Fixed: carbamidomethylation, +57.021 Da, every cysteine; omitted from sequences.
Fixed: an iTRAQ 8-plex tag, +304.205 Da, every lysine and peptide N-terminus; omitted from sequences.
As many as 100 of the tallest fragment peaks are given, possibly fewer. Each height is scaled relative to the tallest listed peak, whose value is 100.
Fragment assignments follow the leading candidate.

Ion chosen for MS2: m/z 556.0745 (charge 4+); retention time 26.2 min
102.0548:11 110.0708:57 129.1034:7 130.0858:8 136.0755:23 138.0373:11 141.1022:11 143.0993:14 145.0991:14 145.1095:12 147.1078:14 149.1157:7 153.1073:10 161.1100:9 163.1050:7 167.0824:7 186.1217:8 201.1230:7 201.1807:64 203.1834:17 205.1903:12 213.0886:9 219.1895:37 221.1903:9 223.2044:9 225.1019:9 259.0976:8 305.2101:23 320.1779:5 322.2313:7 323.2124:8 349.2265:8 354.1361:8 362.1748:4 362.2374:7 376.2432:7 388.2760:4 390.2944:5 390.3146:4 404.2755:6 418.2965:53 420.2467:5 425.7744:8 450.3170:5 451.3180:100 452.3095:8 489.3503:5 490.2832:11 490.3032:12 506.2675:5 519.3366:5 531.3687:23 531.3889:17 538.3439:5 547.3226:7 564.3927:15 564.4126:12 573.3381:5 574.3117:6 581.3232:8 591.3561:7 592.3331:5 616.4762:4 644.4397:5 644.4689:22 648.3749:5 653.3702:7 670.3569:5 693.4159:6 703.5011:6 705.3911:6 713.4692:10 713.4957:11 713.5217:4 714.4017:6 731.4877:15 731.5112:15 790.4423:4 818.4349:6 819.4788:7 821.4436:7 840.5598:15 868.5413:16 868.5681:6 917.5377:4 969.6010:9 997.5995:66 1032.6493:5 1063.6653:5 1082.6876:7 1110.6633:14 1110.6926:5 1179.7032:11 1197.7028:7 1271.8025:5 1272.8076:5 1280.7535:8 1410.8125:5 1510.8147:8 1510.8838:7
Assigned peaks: 451.32 -> y1, 564.39 -> y2, 418.30 -> b1, 531.39 -> b2, 644.47 -> b3, 731.49 -> b4, 868.57 -> b5, 997.60 -> b6, 1110.69 -> b7, 1197.70 -> b8, 714.40 -> b10++, 713.50 -> b4-H2O, 425.77 -> b5-H2O++, 490.30 -> b6-H2O++, 1179.70 -> b8-H2O, 1280.75 -> b9-H2O, 705.39 -> b10-H2O++, 1510.81 -> b11-H2O, 390.29 -> a1, 616.48 -> a3, 703.50 -> a4, 840.56 -> a5, 969.60 -> a6, 1082.69 -> a7, 102.05 -> E immonium, 110.07 -> H immonium, 305.21 -> tag ion
Proposed peptide: LLLSHEISTETELK
Conf.: 99%
Lower-ranked matches: none
PTMs: only the fixed ones | Formula: C85[13C]14H169N23[15N]2O31 | Theoretical neutral mass: 2220.2827 Da | Precursor mass error: -6.2 ppm | Cleavages seen: 11 of 13 | Observed mass: 2220.269 Da | Order taken from the database: T9-E10, T11-E12

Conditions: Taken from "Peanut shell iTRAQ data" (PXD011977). The biological source of the sample is Arachis hypogaea. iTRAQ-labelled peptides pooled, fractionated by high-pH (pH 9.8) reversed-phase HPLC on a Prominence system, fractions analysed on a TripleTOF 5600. Sample conditions: run type: fraction series; material: shell; extract: high-pH reversed-phase peptide fraction; itraq channels: mixed treatment conditions. Protein digestion was performed with trypsin. Instrument of acquisition: TripleTOF 5600.